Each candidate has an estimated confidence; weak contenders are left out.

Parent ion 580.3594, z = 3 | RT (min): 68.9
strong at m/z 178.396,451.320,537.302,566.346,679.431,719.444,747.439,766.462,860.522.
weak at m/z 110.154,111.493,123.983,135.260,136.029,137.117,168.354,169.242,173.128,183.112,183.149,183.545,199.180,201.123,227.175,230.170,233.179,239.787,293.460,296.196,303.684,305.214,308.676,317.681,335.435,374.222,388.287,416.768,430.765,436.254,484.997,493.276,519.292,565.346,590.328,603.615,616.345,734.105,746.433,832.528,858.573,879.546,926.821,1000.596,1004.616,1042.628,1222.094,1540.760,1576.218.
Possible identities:
1. (+304.21)-MTPILLSLDK(+304.21), probability 0.99
Elemental formula: C67[13C]14H141N13[15N]4O21S
Calculated mass: 1738.0560 Da
Explained intensity: 74%
Bonds covered: 8 of 9
Protein match: Sphingoid long chain base kinase 4 (LCB4, Q12246)
Position in protein: 549-558
Peak assignments:
- internal LS-CO, 173.13
- internal LS-H2O, 183.11
- internal IL-CO, 199.18
- internal LS, 201.12
- internal IL, 227.18
- cleaved tag, 305.21
- b1+, 436.25
- y1+, 451.32
- b2-H2O+, 519.29
- b2+, 537.30
- y2+, 566.35
- b3-H2O+, 616.35
- y3+, 679.43
- a4+, 719.44
- b4+, 747.44
- y4+, 766.46
- a5+, 832.53
- b5+, 860.52
- y5+, 879.55
- b7-H2O+, 1042.63

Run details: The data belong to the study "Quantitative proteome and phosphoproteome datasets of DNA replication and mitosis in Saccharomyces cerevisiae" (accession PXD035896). The specimen is from Saccharomyces cerevisiae. Cells harvested by centrifugation, rinsed with 20% TCA, digested, TMT-labelled and multiplexed; proteome and phosphopeptide-enriched fractions analysed on Orbitrap Fusion Lumos and Orbitrap Eclipse. Conditions of this sample: strain: W303; material: cells; genotype: wild type; medium: YEPD (yeast extract, peptone, glucose); method: TMT isobaric labelling. Proteins were subjected to digestion with trypsin. The data were collected using HCD fragmentation.